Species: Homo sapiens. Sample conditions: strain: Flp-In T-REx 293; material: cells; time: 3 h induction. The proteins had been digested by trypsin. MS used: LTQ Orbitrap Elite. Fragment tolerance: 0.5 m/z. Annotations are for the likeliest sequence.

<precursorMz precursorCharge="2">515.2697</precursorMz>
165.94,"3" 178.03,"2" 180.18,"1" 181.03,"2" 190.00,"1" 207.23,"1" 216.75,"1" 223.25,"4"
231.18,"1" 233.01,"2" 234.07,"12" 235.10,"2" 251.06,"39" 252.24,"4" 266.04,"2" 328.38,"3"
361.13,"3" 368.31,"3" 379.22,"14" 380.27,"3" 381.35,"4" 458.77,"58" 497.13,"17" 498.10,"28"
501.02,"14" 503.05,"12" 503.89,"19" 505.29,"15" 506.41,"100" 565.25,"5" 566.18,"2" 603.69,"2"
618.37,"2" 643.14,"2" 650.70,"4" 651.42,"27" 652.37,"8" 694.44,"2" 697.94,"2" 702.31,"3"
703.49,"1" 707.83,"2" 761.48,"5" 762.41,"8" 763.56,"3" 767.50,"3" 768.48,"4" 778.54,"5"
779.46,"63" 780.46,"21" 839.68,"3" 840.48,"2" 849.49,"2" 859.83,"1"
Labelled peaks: 651.42 is y5, 779.46 is y6, 458.77 is y7^2, 251.06 is b2, 379.22 is b3, 565.25 is b5, 702.31 is b6, 761.48 is y6-H2O, 762.41 is y6-NH3, 234.07 is b2-NH3, 361.13 is b3-H2O, 223.25 is a2, 506.41 is parent-H2O^2, 380.27 is b3 iso1, 566.18 is b5 iso1, 652.37 is y5 iso1, 703.49 is b6 iso1, 763.56 is y6-NH3 iso1, 780.46 is y6 iso1
Match: IHQGEHFR(+6) (confidence 99%)
Mods: a heavy SILAC label on R8
Elemental formula: C39[13C]6H66N16O12
Monoisotopic mass: 1028.5247 Da
Precursor error: +0.1 ppm
Explained intensity: 69%
Bonds covered: 5 of 7
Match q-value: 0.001
Organism: Homo sapiens
Order not shown by the fragments: G4-E5, F7-R8